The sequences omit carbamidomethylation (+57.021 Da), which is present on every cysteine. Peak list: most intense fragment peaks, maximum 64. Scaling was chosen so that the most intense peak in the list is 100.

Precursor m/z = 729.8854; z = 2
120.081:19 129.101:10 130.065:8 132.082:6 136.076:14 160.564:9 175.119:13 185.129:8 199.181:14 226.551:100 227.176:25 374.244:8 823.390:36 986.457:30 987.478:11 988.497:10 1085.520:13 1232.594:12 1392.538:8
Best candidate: LLFVYPFTSESR, probability 90%
Mods: none | Chemical formula: C70H103N15O19 | Matched intensity: 52% | Bonds covered: 5 of 11 | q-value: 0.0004 | From protein: DNA/RNA-binding domain-containing protein (FOMPIDRAFT_1048453, S8EA49) | Protein positions: 47-58
Peak assignments: 120.08 [immonium F]; 136.08 [immonium Y]; 175.12 [y1]; 199.18 [a2]; 227.18 [b2]; 374.24 [b3]; 823.39 [y7]; 986.46 [y8]; 1085.52 [y9]; 1232.59 [y10]

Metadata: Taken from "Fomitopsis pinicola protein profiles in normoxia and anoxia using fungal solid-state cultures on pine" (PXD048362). Derived from Fomitopsis pinicola. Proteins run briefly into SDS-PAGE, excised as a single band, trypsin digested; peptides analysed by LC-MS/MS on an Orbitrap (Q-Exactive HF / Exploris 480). Proteolysis was carried out with trypsin. Source instrument: Orbitrap Exploris 480.